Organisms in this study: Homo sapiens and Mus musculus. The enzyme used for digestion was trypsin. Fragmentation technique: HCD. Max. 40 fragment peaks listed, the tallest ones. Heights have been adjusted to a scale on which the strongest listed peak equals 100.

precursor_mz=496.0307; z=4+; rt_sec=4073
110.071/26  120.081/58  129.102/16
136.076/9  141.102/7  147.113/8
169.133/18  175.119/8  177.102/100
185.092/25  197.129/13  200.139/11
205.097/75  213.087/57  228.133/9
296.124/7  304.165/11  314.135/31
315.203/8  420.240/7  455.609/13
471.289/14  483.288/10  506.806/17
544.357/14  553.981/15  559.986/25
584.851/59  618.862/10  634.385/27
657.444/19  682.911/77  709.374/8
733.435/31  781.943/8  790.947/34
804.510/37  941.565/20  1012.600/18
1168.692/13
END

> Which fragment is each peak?
mz,ion
147.11,y1
544.36,y4
657.44,y5
804.51,y6
941.57,y7
471.29,y7++
1012.60,y8
506.81,y8++
1168.69,y10
584.85,y10++
634.39,y11++
682.91,y12++
455.61,y12+++
733.44,y13++
790.95,y14++
559.99,y15+++
420.24,y15++++
205.10,b2
304.17,b3
129.10,y1-H2O
781.94,y14-H2O++
177.10,a2
169.13,internal VP-CO
185.09,internal PD-CO
197.13,internal VP
213.09,internal PD
228.13,internal GVA
296.12,internal PDT-H2O
314.14,internal PDT
110.07,imm. H
120.08,imm. F

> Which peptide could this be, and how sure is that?
GFVPDTPVGVAHFLLQRK
Confidence: 0.99
Close rivals: none in contention